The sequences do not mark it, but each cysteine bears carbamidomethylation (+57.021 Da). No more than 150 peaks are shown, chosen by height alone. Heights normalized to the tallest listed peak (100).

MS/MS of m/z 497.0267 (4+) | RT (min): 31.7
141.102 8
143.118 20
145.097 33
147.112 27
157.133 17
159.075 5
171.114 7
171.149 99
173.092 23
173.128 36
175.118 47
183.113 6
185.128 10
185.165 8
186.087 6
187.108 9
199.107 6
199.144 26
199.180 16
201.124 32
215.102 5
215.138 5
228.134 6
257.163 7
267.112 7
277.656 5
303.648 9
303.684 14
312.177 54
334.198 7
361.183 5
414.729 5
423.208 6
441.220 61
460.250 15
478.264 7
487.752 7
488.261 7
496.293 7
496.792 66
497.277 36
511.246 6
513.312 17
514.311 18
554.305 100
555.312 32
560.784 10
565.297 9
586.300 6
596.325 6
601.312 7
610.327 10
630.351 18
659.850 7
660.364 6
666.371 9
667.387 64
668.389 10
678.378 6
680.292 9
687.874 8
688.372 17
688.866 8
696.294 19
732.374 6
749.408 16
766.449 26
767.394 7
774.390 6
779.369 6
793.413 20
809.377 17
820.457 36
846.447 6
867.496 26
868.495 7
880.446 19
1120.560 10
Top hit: VVSNKM[Oxidation]DKTVTVLIEHR
How sure: confident, 99%
Formula: C85H149N25O27S; Calculated monoisotopic mass: 1984.0775 Da; Cleavages seen: 8 of 16; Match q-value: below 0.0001; Source protein: Small ribosomal subunit protein uS17 (rpsQ, A0A2S8IPS7); Residues: 17-33
Peaks accounted for:
- 171.149: a2
- 173.128: int(TV-CO)
- 175.118: y1
- 183.113: int(TV-H2O)
- 187.108: int(VS)
- 199.144: b2
- 201.124: int(TV)
- 277.656: y4++
- 312.177: y2
- 334.198: y5++
- 423.208: y3-H2O
- 441.220: y3
- 554.305: y4
- 555.312: y4 isotope
- 596.325: y15+++
- 601.312: b11-H2O++
- 610.327: b11++
- 659.850: b12++
- 667.387: y5
- 668.389: y5 isotope
- 766.449: y6
- 867.496: y7
- 868.495: y7 isotope
Looks chimeric with: TAAALSPFSK (2+), giving y1 147.112, b2 173.092, y4 478.264, y5 565.297, y6 678.378, y8 820.457

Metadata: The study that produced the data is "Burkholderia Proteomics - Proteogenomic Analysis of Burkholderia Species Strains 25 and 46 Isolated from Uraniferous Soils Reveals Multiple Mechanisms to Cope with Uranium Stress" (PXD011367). Sample from Burkholderia sp. H5.7(2011). Sample conditions: strain: SRS-46; genome: SAMN08567954; material: cells; treatment: uranyl nitrate; dose: 1000 µM uranium; time: 1 day; medium: 4 M medium with 0.04% yeast extract. The protease here was trypsin. For these measurements the instrument was Q Exactive.